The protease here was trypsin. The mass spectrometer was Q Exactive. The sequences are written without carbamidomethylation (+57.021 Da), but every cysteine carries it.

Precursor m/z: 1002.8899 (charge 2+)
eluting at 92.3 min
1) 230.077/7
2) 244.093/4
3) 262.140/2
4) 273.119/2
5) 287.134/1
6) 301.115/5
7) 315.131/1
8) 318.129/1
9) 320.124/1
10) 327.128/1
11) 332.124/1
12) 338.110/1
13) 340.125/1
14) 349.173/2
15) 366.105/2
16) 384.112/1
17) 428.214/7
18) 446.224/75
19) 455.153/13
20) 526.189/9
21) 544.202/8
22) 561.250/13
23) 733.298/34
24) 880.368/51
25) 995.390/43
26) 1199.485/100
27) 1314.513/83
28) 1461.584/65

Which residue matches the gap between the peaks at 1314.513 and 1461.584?
Observed 147.071, residue mass 147.068, matched to phenylalanine (F).

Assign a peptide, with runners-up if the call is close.
GGDAGDAFDGFDFGDDPSDK (99%)

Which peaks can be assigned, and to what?
ion	m/z
b3	230.077
GDA internal	244.093
y2	262.140
a4	273.119
b4	301.115
AGDA internal	315.131
FDG internal	320.124
b5-H2O	340.125
y3	349.173
y4-H2O	428.214
y4	446.224
b6-H2O	455.153
b7-H2O	526.189
b7	544.202
y5	561.250
y7	733.298
y8	880.368
y9	995.390
y11	1199.485
y12	1314.513
y13	1461.584

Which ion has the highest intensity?
The peak at m/z 1199.485 is the ion y11, which here means the last 11 residues (GFDFGDDPSDK), charge 1+.

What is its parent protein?
Fibrinogen gamma chain (FGG, P02679), residues 309 to 328.

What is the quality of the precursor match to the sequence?
The error is -0.2 ppm, given a calculated m/z of 1002.8901.

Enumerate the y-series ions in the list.
y2, y3, y4, y5, y7, y8, y9, y11, y12 and y13.